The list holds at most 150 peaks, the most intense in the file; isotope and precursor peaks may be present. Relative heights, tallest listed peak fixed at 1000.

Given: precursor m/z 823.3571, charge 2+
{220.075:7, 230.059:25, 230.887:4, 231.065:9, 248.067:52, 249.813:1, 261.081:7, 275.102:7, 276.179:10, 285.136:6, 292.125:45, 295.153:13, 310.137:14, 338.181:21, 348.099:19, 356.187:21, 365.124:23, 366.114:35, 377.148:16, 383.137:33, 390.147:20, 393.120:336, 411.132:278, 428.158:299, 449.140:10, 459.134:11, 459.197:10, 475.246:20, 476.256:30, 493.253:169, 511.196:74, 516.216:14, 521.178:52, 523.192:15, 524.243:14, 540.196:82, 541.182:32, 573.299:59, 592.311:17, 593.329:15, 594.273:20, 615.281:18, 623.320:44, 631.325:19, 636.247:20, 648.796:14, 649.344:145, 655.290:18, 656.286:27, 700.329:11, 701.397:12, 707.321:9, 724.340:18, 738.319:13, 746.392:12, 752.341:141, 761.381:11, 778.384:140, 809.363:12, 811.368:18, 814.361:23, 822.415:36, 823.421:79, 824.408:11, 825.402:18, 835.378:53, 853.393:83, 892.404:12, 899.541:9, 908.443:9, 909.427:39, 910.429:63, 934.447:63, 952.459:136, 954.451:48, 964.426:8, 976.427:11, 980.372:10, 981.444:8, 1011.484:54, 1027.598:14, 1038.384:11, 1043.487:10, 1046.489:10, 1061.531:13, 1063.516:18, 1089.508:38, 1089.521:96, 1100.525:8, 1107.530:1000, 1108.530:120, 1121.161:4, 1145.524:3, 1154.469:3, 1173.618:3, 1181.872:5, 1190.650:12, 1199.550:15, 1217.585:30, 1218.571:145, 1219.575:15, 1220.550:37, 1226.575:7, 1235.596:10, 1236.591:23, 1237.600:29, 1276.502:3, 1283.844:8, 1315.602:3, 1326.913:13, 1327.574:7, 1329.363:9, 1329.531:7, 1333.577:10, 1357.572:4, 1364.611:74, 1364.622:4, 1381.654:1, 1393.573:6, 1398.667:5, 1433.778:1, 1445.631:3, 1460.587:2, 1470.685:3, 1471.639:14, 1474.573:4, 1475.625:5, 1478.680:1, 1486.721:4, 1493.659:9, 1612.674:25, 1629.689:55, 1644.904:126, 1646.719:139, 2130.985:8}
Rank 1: C(cam)SYQPTMEGVHTVH 99%
Error: -1.7 ppm; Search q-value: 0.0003; Source protein: Filamin-A (FLNA, P21333); Protein positions: 444-457; Species: Homo sapiens; Observed mass: 1644.700 Da; Peptide ends: one end was not made by the enzyme
Fragment annotation: a2 = 220.075 | b2-H2O = 230.059 | b2 = 248.067 | y3-H2O = 338.181 | y3 = 356.187 | a3 = 383.137 | b3-H2O = 393.120 | b3 = 411.132 | y4-H2O = 475.246 | y4 = 493.253 | internal-PTMEG = 516.216 | b4-H2O = 521.178 | y5 = 592.311 | internal-PTMEGV = 615.281 | y6-H2O = 631.325 | b5 = 636.247 | y6 = 649.344 | y7 = 778.384 | parent-H2O++ = 814.361 | y8 = 909.427 | y10-H2O = 1089.521 | y10 = 1107.530 | y10 isotope = 1108.530 | y11-H2O = 1217.585 | y11-NH3 = 1218.571 | y11-NH3 isotope = 1219.575 | y11 = 1235.596 | y12 = 1398.667

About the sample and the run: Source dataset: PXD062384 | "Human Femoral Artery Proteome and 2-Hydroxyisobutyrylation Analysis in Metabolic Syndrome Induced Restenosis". Sample: Homo sapiens. The protease here was trypsin. Measured on timsTOF Pro. These are deconvoluted peaks, so an ion of higher charge, the precursor included, can appear at its 1+ m/z.